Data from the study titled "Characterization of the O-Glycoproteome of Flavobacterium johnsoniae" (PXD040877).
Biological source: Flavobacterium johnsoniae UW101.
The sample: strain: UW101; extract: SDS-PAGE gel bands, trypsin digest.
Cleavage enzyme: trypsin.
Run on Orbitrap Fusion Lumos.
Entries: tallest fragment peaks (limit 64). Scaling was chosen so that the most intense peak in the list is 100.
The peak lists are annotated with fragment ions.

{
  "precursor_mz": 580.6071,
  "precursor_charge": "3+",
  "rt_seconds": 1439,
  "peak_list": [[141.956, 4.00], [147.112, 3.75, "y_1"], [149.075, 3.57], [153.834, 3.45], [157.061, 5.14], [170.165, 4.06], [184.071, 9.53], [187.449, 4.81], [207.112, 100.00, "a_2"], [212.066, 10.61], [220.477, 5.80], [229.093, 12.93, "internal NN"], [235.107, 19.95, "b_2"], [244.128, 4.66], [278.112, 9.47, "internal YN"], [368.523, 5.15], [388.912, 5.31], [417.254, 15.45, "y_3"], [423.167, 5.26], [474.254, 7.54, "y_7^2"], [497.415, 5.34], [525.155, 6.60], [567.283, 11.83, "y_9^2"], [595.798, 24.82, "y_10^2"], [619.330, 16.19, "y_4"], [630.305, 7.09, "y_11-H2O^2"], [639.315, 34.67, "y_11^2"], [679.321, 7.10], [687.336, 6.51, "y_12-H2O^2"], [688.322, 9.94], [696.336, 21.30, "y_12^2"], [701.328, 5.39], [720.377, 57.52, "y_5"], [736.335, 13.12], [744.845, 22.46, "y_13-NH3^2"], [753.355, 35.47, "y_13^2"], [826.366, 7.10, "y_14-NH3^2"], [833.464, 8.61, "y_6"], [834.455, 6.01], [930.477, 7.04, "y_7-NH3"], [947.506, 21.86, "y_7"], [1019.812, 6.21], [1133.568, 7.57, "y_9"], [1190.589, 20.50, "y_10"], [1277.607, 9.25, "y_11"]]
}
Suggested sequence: AYNNSGGENITW[+15.9949]NRK (0.90)
Calculated mass: 1738.8023 Da; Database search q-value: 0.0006; Protein's organism: Flavobacterium johnsoniae; Observed mass: 1738.799 Da